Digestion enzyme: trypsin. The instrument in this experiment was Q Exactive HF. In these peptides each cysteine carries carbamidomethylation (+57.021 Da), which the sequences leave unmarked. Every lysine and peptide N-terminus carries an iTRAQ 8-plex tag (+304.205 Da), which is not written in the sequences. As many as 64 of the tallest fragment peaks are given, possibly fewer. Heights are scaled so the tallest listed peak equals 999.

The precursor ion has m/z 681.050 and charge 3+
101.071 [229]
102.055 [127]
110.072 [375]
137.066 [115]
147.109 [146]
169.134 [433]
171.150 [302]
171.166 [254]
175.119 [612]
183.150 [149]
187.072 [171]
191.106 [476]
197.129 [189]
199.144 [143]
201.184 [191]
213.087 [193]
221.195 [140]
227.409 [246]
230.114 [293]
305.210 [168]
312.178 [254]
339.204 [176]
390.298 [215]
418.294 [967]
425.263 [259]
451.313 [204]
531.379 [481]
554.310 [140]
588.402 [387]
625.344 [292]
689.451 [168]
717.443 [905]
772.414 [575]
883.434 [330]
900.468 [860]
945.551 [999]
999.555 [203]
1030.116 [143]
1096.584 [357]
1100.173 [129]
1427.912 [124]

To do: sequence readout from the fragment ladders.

For the precursor at m/z 681.050 in charge state 3+, the neutral mass is 2040.128 Da.

Take water plus a proton (19.018) as the start and read the y series from the C-terminus:
y1 175.119: +156.101 = R
y2 312.178: +137.059 = H
y3 425.263: +113.085 = L/I
y4 554.310: +129.047 = E
y5 625.344: +71.034 = A
y6 772.414: +147.070 = F
y7 900.468: +128.054 = Q
y8 999.555: +99.087 = V
From: last y ion; to: whole peptide (MH+); difference: 1041.58 = a stretch that the mass alone does not identify

The b ions, taken from the N-terminus, build up from a proton (1.007):
b1 418.294: +417.287 = L/I with the terminal +304.21
b2 531.379: +113.085 = L/I
b3 588.402: +57.023 = G
b4 717.443: +129.041 = E
b6 945.551: +228.108 = a gap (could be D + L/I, or E + V, or M + P, in either order)

b 945.551 plus y 999.555 differs from the neutral mass plus two protons by 97.04 = P

The steps fix LLGE{228.108}PVQFAELHR, where a mass stands for residues that they leave open. Each L may be isoleucine.

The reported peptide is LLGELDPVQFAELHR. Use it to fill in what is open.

228.108 = LD (calculated 228.111)
Calculated mass 2040.131 Da; observed 2040.128 Da.

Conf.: very strong, 99%
Explained peaks: imm(Q) 101.071, imm(E) 102.055, imm(H) 110.072, int. PV-CO 169.134, y1 175.119, int. GE 187.072, int. PV 197.129, int. DP 213.087, intact tag 305.210, y2 312.178, a1 390.298, b1 418.294, y3 425.263, b2 531.379, y4 554.310, b3 588.402, y5 625.344, a4 689.451, b4 717.443, y6 772.414, y7-NH3 883.434, y7 900.468, b6 945.551, y8 999.555, y9 1096.584